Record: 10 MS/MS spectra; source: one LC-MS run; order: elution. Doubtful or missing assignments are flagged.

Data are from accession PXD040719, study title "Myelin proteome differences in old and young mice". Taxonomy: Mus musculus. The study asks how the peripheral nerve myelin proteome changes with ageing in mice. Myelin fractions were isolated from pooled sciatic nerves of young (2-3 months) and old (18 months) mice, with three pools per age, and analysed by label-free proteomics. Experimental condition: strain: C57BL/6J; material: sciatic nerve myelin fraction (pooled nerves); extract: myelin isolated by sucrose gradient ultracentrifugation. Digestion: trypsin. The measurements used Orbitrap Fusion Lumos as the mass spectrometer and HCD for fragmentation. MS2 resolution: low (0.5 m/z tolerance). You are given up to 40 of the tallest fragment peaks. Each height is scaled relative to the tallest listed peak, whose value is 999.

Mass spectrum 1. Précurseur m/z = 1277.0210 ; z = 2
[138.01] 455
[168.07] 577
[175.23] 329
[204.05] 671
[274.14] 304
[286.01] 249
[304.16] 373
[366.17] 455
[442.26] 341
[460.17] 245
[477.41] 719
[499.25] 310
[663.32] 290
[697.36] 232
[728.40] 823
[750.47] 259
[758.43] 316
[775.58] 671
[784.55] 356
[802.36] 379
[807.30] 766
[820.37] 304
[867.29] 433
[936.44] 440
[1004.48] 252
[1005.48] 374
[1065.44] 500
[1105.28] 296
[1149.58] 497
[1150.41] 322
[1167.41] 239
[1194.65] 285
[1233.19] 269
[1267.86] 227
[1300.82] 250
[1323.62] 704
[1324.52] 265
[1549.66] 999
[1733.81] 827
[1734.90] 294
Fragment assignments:
175.23 y1 +R
477.41 y5
663.32 y7 +GE
750.47 y8 +S
807.30 y9 +G
936.44 y10 +E
1065.44 y11 +E
1194.65 y12 +E
1323.62 y13 +E
1549.66 y15 +PE
775.58 y15^2
1733.81 y17 +PS
867.29 y17^2
304.16 b3 +SES
820.37 b9
1004.48 b11 +PS
460.17 y5-17
286.01 b3-18
802.36 b9-18
1267.86 prec-18^2
1324.52 y13 iso1
1734.90 y17 iso1
Hits:
1) SESVSGEGSPSPEEEEEGSGEGASSR (99%)
Modifications: none
Backbone bonds with an ion: 12 of 25
Source protein: Periaxin (Prx, O55103)
Precursor neutral mass: 2552.027 Da

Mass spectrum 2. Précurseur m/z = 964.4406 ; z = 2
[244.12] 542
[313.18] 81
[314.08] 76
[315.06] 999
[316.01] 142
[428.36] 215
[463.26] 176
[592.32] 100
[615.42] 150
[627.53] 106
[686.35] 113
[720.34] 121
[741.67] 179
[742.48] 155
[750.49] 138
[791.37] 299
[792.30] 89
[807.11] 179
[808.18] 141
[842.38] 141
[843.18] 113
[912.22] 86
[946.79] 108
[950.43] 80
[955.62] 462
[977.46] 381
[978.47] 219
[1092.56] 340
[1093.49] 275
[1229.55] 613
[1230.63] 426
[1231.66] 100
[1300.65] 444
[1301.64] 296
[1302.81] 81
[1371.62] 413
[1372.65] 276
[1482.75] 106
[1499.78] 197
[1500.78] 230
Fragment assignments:
463.26 y4
592.32 y5 +E
720.34 y6 +Q
791.37 y7 +A
977.46 y9 +SV
1092.56 y10 +D
1229.55 y11 +H
615.42 y11^2
1300.65 y12 +A
1371.62 y13 +A
686.35 y13^2
1499.78 y14 +Q
750.49 y14^2
807.11 y15^2 +I
842.38 y16^2 +A
244.12 b2 +NE
315.06 b3 +A
428.36 b4 +I
627.53 b6 +QA
950.43 b9 +AHD
1482.75 y14-17
792.30 y7 iso1
978.47 y9 iso1
1093.49 y10 iso1
1230.63 y11 iso1
1301.64 y12 iso1
1372.65 y13 iso1
1500.78 y14 iso1
Hits:
1) NEAIQAAHDSVAQEGQCR as its M+1 isotope (99%)
Modifications: none
Backbone bonds with an ion: 12 of 17
Source protein: Ubiquitin carboxyl-terminal hydrolase isozyme L1 (Uchl1, Q9R0P9)
Precursor neutral mass: 1926.867 Da (M+1 peak)

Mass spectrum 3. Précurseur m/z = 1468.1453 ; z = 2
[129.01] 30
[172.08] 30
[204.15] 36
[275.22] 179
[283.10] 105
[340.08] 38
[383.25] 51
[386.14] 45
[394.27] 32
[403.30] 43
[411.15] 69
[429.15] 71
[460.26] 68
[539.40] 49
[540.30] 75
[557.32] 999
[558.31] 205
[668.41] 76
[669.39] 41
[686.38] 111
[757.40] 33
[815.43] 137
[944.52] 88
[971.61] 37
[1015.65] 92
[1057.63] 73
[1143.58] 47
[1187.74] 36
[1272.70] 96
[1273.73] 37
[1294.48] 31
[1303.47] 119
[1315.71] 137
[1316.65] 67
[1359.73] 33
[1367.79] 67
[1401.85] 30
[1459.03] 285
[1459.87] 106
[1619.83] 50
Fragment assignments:
275.22 y3 +GAK
403.30 y4 +Q
557.32 y6 +PG
686.38 y7 +E
815.43 y8 +E
944.52 y9 +E
1057.63 y10 +L
1315.71 y12 +EE
1303.47 y23^2
1367.79 y24^2 +E
757.40 b7
1015.65 b9 +EE
1143.58 b10 +Q
1272.70 b11 +E
1401.85 b12 +E
1619.83 b14 +CD
539.40 y6-18
540.30 y6-17
668.41 y7-18
1459.03 prec-18^2
558.31 y6 iso1
1273.73 b11 iso1
1316.65 y12 iso1
Hits:
1) VTEGTIREEQEECDEELEEEPGQGAK as its M+1 isotope (99%)
Modifications: none
Backbone bonds with an ion: 15 of 25
Source protein: Band 4.1-like protein 2 (Epb41l2, O70318)
Precursor neutral mass: 2934.276 Da (M+1 peak)

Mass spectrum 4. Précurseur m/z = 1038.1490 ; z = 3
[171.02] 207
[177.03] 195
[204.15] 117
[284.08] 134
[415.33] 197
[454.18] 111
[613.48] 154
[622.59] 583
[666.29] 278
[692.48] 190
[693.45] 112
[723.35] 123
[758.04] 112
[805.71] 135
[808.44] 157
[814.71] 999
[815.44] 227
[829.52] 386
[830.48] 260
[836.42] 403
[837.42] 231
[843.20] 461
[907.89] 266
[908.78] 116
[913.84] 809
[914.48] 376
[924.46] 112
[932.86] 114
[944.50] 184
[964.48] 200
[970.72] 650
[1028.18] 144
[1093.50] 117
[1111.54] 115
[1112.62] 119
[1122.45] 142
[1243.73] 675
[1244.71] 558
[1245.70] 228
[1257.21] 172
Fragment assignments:
692.48 y6
829.52 y7 +H
415.33 y7^2
944.50 y8 +D
1243.73 y11 +P(ox)SV
622.59 y11^2
758.04 y14^2 +P(ox)GT
814.71 y15^2 +P(ox)
843.20 y16^2 +G
1093.50 y21^2
1122.45 y22^2 +G
913.84 y27^3
932.86 y28^3 +G
1112.62 y10-18
1028.18 y20-18^2
454.18 b5-18
177.03 a2
693.45 y6 iso1
830.48 y7 iso1
1244.71 y11 iso1
Hits:
1) GFP(ox)GPP(ox)GP(ox)DGLP(ox)GSMGP(ox)P(ox)GTP(ox)SVDHGFLVTR (15%)
2) GFP(ox)GPP(ox)GPDGLP(ox)GSM(ox)GP(ox)P(ox)GTP(ox)SVDHGFLVTR (5%)
3) GFP(ox)GP(ox)P(ox)GPDGLP(ox)GSMGP(ox)P(ox)GTP(ox)SVDHGFLVTR (5%)
4) none of these (75%)
Precursor neutral mass: 3111.425 Da

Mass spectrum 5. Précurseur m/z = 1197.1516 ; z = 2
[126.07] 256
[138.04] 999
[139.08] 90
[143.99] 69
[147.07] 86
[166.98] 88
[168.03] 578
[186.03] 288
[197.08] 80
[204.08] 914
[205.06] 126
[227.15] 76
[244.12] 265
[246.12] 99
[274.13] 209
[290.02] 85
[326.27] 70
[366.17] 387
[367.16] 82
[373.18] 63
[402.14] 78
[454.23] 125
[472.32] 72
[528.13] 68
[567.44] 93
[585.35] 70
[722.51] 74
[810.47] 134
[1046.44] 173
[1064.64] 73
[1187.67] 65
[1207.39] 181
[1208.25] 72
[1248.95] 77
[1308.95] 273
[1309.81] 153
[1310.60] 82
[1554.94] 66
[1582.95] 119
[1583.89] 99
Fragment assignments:
147.07 y1 +K
244.12 y2 +P
810.47 y7
1046.44 y18^2
585.35 b10^2
1582.95 b14
227.15 y2-17
567.44 y5-17
274.13 a3
1554.94 a14
1187.67 prec-18^2
1583.89 b14 iso1
Hits:
1) VSDIRLPEMQVSQVPEVQLPK as its M+1 isotope (80%)
2) none of these (20%)
Precursor neutral mass: 2392.289 Da (M+1 peak)

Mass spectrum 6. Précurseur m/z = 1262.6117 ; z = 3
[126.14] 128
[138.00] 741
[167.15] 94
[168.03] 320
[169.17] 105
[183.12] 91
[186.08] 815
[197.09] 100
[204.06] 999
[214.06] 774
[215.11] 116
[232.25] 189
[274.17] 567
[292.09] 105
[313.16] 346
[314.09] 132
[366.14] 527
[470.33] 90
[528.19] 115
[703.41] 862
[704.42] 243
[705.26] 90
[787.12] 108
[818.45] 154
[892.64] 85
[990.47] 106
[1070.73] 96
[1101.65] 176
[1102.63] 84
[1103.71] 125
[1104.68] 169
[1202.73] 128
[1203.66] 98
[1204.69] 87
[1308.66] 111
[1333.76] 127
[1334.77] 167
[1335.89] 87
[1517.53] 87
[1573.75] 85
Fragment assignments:
232.25 y2 +GR
703.41 y7
818.45 y8 +D
1101.65 y11 +GLL
787.12 y15^2
1070.73 y20^2
214.06 b2 +NV
313.16 b3 +V
197.09 b2-17
1333.76 b25-18^2
186.08 a2
704.42 y7 iso1
1102.63 y11 iso1
Hits:
1) NVVPICQPSAGVHIVMPGYYSPENMGLLDPATSDGR as its M+1 isotope (60%)
2) none of these (40%)
Precursor neutral mass: 3784.813 Da (M+1 peak)

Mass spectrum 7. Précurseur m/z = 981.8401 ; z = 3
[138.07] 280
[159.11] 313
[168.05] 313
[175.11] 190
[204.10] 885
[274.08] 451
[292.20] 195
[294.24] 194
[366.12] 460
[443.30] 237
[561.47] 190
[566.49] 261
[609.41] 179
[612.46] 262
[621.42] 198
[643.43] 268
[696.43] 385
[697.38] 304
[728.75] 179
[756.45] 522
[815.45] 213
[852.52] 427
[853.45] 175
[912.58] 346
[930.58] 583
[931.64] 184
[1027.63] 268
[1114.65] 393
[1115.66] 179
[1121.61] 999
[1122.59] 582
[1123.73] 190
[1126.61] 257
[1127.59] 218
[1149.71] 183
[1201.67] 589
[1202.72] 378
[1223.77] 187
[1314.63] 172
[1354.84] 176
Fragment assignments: nothing assigned
Hits: no peptide assigned
Precursor neutral mass: 2942.498 Da

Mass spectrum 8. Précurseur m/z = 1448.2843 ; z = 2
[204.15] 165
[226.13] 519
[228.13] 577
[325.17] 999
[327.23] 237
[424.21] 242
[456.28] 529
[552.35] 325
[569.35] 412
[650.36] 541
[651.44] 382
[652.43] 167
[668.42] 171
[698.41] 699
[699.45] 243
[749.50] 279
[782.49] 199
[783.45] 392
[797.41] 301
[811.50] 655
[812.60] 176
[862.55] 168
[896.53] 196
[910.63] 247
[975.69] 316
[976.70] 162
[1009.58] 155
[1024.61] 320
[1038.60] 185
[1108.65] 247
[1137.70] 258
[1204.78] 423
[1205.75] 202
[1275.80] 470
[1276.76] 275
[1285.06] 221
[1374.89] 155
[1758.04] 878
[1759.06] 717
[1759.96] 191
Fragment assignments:
650.36 y6
749.50 y7 +V
862.55 y8 +L
975.69 y9 +L
1204.78 y12 +GGD
1275.80 y13 +A
1758.04 y18
1285.06 y25^2
228.13 b2 +VQ
327.23 b3 +V
424.21 b4 +P
552.35 b5 +Q
782.49 b7 +VM
1024.61 b9 +LE
1137.70 b10 +L
1374.89 y14 or b13-18
976.70 y9 iso1
1205.75 y12 iso1
1276.76 y13 iso1
1759.06 y18 iso1
Hits:
1) VQVPQVMLELPGTQVAGGDLLVGEGIFK as its M+1 isotope (50%)
2) VQVPQVMLELPGTQ(deam)VAGGDLLVGEGIFK (35%)
3) none of these (15%)
Source protein: Periaxin (Prx, O55103)
Precursor neutral mass: 2894.554 Da (M+1 peak)

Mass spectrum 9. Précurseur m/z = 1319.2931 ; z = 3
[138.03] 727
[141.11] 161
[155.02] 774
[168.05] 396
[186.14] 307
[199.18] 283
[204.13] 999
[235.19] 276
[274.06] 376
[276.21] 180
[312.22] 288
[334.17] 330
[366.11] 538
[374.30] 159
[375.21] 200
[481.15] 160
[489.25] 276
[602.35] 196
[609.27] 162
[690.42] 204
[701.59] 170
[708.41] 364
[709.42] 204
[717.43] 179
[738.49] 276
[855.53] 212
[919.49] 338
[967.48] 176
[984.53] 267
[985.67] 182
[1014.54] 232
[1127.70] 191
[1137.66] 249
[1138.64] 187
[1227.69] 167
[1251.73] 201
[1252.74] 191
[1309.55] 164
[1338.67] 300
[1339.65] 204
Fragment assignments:
374.30 y3 +NLK
489.25 y4 +D
602.35 y5 +L
717.43 y6 +D
919.49 y8 +SD
1137.66 y10 +SM
1251.73 y11 +N
1338.67 y12 +S
235.19 b2 +SF
334.17 b3 +V
609.27 b5 +FQ
708.41 b6 +V
855.53 b7 +F
984.53 b8 +E
1309.55 b22^2
690.42 b6-18
967.48 b8-17
709.42 b6 iso1
985.67 b8 iso1
1138.64 y10 iso1
1252.74 y11 iso1
1339.65 y12 iso1
Hits:
1) SFVFQVFEPLESPVDLYILMDFSNSMSDDLDNLK as its M+1 isotope (70%)
2) SFVFQVFEPLESPVDLYILMDFSN(deam)SMSDDLDNLK (15%)
3) none of these (15%)
Source protein: Integrin beta-4 (Itgb4, A2A863)
Precursor neutral mass: 3954.857 Da (M+1 peak)

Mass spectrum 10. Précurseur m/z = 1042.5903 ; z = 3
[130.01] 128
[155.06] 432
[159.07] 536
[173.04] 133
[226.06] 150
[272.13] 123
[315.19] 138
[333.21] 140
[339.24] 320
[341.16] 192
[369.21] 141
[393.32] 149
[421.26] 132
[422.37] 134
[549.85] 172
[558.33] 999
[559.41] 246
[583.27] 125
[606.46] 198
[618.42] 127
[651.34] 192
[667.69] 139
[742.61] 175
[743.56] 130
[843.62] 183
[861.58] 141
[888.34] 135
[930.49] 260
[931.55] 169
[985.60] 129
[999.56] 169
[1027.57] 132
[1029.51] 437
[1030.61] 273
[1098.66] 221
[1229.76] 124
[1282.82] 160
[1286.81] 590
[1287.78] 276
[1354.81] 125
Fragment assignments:
333.21 y2 +WK
558.33 y4 +PQ
843.62 y7 +TAL
422.37 y7^2
930.49 y8 +S
1029.51 y9 +V
1229.76 y11 +SI
1286.81 y12 +G
985.60 b10
1098.66 b11 +I
549.85 b11^2
1282.82 b13 +LA
315.19 y2-18
651.34 b7-17
606.46 b12^2 or y11-18^2
159.07 imm W
559.41 y4 iso1
931.55 y8 iso1
1030.61 y9 iso1
1287.78 y12 iso1
Hits:
1) ANAGLQLLGFILASLGWIGSIVSTALPQWK as its M+1 isotope (90%)
Modifications: none
Backbone bonds with an ion: 10 of 29
Source protein: Claudin-1 (Cldn1, O88551)
Precursor neutral mass: 3124.749 Da (M+1 peak)